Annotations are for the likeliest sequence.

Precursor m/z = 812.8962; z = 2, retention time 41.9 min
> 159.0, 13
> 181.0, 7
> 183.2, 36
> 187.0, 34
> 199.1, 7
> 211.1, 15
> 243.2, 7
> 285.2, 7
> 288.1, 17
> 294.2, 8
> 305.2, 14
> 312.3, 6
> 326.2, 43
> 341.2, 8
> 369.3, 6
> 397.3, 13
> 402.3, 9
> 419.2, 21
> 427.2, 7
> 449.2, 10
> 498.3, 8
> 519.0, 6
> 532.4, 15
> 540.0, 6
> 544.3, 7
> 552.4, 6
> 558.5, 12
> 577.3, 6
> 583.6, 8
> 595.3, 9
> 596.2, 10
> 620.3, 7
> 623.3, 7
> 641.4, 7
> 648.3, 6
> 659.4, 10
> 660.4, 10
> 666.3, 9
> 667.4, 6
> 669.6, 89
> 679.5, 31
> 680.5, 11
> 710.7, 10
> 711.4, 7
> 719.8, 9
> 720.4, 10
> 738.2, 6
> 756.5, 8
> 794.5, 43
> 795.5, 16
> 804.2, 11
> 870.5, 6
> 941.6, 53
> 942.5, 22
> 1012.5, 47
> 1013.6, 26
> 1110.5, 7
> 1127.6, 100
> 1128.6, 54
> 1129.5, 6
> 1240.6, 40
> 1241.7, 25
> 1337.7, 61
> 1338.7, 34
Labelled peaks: [(305.2, "y3 +SAK"), (419.2, "y4 +N"), (532.4, "y5 +L"), (679.5, "y6 +F"), (794.5, "y7 +D"), (941.6, "y8 +F"), (1012.5, "y9 +A"), (1127.6, "y10 +D"), (1240.6, "y11 +L"), (1337.7, "y12 +P"), (669.6, "y12(2+)"), (719.8, "y13(2+) +T"), (187.0, "b2 +GE"), (288.1, "b3 +T"), (498.3, "b5 +PL"), (402.3, "y4-17"), (1110.5, "y10-17"), (595.3, "b6-18"), (666.3, "b7-18"), (159.0, "a2"), (804.2, "precursor-18(2+)"), (680.5, "y6 iso1"), (795.5, "y7 iso1"), (942.5, "y8 iso1"), (1013.6, "y9 iso1"), (1128.6, "y10 iso1"), (1241.7, "y11 iso1"), (1338.7, "y12 iso1")]
Proposed peptides:
* GETPLDAFDFLNSAK | 99%
Modified residues: none
Molecular formula: C73H109N17O25
Monoisotopic mass: 1623.7781 Da
Mass error: -0.1 ppm
Explained intensity: 70%
Cleavages seen: 11 of 14
Measured neutral mass: 1623.778 Da

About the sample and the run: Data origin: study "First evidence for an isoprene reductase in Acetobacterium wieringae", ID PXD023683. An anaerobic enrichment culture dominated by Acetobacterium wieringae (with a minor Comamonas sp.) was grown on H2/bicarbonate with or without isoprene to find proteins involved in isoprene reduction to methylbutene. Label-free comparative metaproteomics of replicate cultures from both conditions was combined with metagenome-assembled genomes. Recorded for this sample: organism: enrichment culture (Acetobacterium wieringae and Comamonas sp.); material: cells; medium: H2/bicarbonate minimal medium; treatment: no isoprene; time: 10 days. Protein cleavage by trypsin. Instrument: Orbitrap Fusion Lumos; fragmentation: HCD. Fragment m/z values are accurate only to about 0.5.